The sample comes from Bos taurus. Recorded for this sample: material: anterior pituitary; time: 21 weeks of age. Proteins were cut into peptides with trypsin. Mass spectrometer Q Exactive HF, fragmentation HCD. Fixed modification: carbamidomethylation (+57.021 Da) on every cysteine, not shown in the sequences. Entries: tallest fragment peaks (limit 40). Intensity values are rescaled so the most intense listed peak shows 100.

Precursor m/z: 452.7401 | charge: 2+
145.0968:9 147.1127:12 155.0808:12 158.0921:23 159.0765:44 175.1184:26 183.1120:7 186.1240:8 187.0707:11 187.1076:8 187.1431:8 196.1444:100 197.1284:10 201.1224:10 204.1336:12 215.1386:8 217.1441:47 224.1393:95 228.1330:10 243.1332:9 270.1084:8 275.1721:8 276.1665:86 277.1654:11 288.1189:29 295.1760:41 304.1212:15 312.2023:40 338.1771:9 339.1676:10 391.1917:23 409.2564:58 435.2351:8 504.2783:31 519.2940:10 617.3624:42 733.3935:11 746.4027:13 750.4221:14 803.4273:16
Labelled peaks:
175.1184,y1 +R
276.1665,y2 +T
391.1917,y3 +D
504.2783,y4 +I
617.3624,y5 +L
746.4027,y6 +E
803.4273,y7 +G
159.0765,b2 +TG
288.1189,b3 +E
158.0921,y1-NH3
270.1084,b3-H2O
Likeliest peptide: TGELIDTR 0.99
Modified residues: none
Molecular formula: C37H65N11O15
Theoretical neutral mass: 903.4662 Da
Backbone bonds with an ion: 7 of 7
Organism: Bos taurus